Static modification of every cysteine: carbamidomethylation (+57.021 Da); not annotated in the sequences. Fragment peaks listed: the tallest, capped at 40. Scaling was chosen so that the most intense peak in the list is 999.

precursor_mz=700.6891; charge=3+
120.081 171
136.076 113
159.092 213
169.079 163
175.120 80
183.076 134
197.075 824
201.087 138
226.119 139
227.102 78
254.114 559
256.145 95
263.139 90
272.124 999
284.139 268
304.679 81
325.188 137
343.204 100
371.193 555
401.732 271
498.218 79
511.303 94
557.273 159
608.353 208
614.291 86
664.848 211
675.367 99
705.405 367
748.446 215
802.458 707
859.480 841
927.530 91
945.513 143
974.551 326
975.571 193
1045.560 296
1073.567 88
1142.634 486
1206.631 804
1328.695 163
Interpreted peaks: 175.120 (y1+ +R), 511.303 (y5+), 608.353 (y6+ +P), 304.679 (y6++), 705.405 (y7+ +P), 802.458 (y8+ +P), 401.732 (y8++), 859.480 (y9+ +G), 1045.560 (y10+ +W), 1328.695 (y12+ +PW), 664.848 (y12++), 201.087 (b2+ +[Acetyl]-AS), 272.124 (b3+ +A), 371.193 (b4+ +V), 557.273 (b5+ +W), 614.291 (b6+ +G), 183.076 (b2-H2O+), 254.114 (b3-H2O+), 256.145 (internal PW-CO), 284.139 (internal PW), 159.092 (W immonium)
Ranked matches:
#1 [Acetyl]-ASAVWGSAPWWGPPPPAPAR, very high
Share of listed intensity explained: 60%; Taxon: Homo sapiens; Measured neutral mass: 2099.045 Da; Order not shown by the fragments: A1-S2, S7-A8, P9-W10, P16-A19

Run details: Organism(s): Homo sapiens. Experimental condition: material: prostate tissue, FFPE radical prostatectomy; extract: whole cell protein extract, FASP digest; method: super-SILAC spike-in, SAX fractionation, Q Exactive. The sample was digested using trypsin. The peptide ions were fragmented by HCD.